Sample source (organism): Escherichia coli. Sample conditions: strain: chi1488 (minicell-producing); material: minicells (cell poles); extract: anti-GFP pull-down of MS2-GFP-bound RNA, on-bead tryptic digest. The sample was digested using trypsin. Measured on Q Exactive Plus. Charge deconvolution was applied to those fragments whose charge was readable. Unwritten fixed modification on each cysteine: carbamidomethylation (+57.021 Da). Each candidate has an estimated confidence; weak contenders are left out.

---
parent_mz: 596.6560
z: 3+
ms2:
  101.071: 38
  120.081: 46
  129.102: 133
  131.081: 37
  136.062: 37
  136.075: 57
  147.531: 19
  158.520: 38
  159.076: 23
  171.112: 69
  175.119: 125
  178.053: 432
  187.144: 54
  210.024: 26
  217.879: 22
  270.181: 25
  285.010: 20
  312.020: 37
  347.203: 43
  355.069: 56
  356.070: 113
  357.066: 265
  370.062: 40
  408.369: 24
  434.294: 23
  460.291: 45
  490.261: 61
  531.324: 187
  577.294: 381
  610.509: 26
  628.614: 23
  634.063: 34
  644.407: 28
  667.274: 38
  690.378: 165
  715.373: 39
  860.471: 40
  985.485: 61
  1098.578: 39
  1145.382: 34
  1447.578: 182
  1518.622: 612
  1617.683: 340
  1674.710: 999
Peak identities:
- 175.12: y1
- 490.26: y4
- 577.29: y5
- 690.38: y6
- 159.08: b2
- 985.49: b10
- 1098.58: b11
- 131.08: a2
- 101.07: Q immonium
Sequence: SAQAAKEIEGLISESVR (confidence 0.90)
Calculated mass: 1786.9425 Da
Precursor error: +2.1 ppm
Bond coverage: 6 of 16
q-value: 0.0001
Protein match: Methyl-accepting chemotaxis protein III (trg, P05704)
Precursor neutral mass: 1786.946 Da
Order taken from the database: S1-A2, Q3-G10, E14-V16